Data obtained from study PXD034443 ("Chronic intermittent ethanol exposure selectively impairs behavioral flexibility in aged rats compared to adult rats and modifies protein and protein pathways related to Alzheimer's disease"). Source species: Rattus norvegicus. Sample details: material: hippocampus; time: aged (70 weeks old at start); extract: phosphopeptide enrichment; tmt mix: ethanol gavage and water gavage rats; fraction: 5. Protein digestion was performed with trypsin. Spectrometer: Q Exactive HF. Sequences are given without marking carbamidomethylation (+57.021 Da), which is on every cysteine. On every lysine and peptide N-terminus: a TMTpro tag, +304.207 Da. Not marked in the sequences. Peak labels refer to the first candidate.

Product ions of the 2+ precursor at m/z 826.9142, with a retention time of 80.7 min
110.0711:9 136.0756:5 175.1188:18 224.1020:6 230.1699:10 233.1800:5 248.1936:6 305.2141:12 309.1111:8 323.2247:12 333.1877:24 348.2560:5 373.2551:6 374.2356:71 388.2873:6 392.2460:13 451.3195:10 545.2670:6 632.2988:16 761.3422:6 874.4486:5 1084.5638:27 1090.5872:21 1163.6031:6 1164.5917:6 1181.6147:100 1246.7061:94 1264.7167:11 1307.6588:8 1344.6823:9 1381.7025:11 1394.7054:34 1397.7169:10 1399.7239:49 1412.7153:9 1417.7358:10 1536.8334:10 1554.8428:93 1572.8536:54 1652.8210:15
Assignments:
- 175.1188: y1+
- 305.2141: intact tag
- 333.1877: y3+
- 545.2670: y5+
- 632.2988: y6+
- 761.3422: y7+
- 1084.5638: y10+
- 1163.6031: y11-H2O+
- 1164.5917: y11-NH3+
- 1181.6147: y11+
- 1652.8210: parent+
Top hit: S(+79.97)PPLLESPDASR
Estimated probability: 0.99
Not ruled out: none
Mods: phosphorylation on S1
Elemental formula: C62[13C]7H115N16[15N]2O26P
Theoretical neutral mass: 1651.8143 Da
Precursor mass error: -0.3 ppm
Explained intensity: 28%
Bond coverage: 7 of 11
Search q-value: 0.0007
From protein: Sorting nexin-17 (Snx17, Q6AYS6)
Position in protein: 415-426
Neutral mass: 1651.814 Da